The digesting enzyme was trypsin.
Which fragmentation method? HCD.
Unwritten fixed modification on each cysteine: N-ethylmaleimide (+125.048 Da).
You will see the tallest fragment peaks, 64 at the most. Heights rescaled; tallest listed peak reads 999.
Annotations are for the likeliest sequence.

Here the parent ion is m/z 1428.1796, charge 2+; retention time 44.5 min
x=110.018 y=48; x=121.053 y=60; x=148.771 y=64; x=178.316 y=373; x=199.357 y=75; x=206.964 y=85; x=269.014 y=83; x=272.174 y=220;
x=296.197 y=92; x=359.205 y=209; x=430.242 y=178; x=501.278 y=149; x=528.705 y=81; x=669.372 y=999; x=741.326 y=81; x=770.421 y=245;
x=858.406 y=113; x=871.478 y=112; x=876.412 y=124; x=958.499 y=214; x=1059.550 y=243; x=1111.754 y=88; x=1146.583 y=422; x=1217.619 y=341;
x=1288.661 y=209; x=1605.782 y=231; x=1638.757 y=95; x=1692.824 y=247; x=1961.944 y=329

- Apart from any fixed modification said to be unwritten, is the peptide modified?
  None.

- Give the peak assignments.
  272.174 (y2) | 359.205 (y3) | 430.242 (y4) | 501.278 (y5) | 669.372 (y7) | 770.421 (y8) | 871.478 (y9) | 958.499 (y10) | 1059.550 (y11) | 1146.583 (y12) | 1217.619 (y13) | 1288.661 (y14) | 1605.782 (y17) | 1692.824 (y18) | 1961.944 (y21) | 1638.757 (b16) | 296.197 (b3-H2O) | 876.412 (b8-H2O)

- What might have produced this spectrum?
  1. VTIYENSSPATSSETAASTSTTPAAASPR	0.99

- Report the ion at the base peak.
  That peak, m/z 669.372, is y7: the last 7 residues (PAAASPR), charge 1+.

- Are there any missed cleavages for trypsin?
  No missed cleavages.

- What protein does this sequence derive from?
  Endonuclease III homolog (NTH1, A0A2T0A6G1, Rhodotorula toruloides), residues 15 to 43.